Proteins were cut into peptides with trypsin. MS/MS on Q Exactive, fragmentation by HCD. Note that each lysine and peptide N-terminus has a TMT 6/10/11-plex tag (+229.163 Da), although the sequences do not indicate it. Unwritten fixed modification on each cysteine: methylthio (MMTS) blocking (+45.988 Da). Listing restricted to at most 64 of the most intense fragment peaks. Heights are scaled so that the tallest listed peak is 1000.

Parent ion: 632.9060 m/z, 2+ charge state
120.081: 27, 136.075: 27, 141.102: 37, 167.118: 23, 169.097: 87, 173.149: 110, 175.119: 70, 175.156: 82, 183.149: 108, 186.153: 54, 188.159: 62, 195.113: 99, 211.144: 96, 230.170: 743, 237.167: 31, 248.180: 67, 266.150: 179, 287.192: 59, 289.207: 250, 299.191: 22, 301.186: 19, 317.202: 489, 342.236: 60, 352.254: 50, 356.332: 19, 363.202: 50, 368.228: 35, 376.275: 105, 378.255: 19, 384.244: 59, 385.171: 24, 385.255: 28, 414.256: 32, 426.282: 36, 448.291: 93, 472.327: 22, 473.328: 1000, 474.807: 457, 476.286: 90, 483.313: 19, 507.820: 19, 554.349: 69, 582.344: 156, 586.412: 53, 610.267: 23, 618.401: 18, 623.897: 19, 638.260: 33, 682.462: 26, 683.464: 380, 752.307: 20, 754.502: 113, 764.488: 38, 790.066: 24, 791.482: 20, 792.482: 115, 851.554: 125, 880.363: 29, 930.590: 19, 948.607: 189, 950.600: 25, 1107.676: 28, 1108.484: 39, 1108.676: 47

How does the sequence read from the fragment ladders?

Taking the precursor at m/z 632.9060 with its charge of 2+, we get a neutral mass of 1263.797 Da.

y-ion ladder, read starting at the C-terminus, from H2O plus a proton (19.018):
y1 376.275: +357.257 = K(+229.16)
y2 473.328: +97.053 = P
y3 586.412: +113.084 = L/I
y4 683.464: +97.052 = P
y5 754.502: +71.038 = A
y6 851.554: +97.052 = P
y7 948.607: +97.053 = P
Last y -> MH+ (whole peptide): 316.20 = S with the terminal +229.16

b ions: N-terminus first, starting mass one proton (1.007):
b1 317.202: +316.195 = S with the terminal +229.16
b2 414.256: +97.054 = P
b4 582.344: +168.088 = perhaps A + P (order unknown)
b6 792.482: +210.138 = perhaps L/I + P (order unknown)
From the last b ion to the whole peptide (MH+, less water): 454.31 = perhaps K(+229.16) + P (order unknown)

Match = SPPAPLPK, mass (calc.) = 1263.796 Da. Caveat: nothing in these steps tells L from I.

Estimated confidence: confident, 99%
Ion assignments:
  473.328 y2
  230.170 cleaved tag
  317.202 b1
  474.807 y7(2+)
  683.464 y4
  289.207 a1
  948.607 y7
  266.150 int(PPA)
  582.344 b4
  851.554 y6
  792.482 b6
  754.502 y5
  183.149 int(PL-CO)
  376.275 y1
  195.113 int(PP)
  211.144 int(PL)
  476.286 int(PPAPL)
  169.097 int(PA)
  554.349 a4
  342.236 y4(2+)
  586.412 y3
  363.202 int(PPAP)
  764.488 a6
  141.102 int(PA-CO)
  426.282 y6(2+)
  414.256 b2
  167.118 int(PP-CO)
  483.313 a3
  623.897 prec-H2O(2+)